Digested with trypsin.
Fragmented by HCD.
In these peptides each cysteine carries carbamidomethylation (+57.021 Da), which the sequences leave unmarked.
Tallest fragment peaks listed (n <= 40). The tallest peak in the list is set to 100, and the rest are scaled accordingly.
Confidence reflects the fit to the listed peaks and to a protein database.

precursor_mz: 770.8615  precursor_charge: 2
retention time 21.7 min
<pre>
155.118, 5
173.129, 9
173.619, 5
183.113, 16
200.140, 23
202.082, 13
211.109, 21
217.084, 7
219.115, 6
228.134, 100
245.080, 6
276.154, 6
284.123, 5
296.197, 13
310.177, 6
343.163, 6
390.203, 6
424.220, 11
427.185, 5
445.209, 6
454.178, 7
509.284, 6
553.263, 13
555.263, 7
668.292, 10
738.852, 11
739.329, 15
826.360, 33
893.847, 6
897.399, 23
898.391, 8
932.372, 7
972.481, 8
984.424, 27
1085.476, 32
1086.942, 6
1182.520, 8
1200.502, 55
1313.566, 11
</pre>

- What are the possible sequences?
  LNIDTSASADENYK (prob. 99%)

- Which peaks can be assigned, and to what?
  y_2 (310.177) | y_3 (424.220) | y_4 (553.263) | y_5 (668.292) | y_6 (739.329) | y_7 (826.360) | y_8 (897.399) | y_9 (984.424) | y_10 (1085.476) | y_11 (1200.502) | b_2 (228.134) | b_2-NH3 (211.109) | a_2 (200.140) | internal DT (217.084) | internal DE (245.080) | internal NID (343.163)

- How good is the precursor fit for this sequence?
  The computed m/z is 770.8599; the error is therefore +2.1 ppm.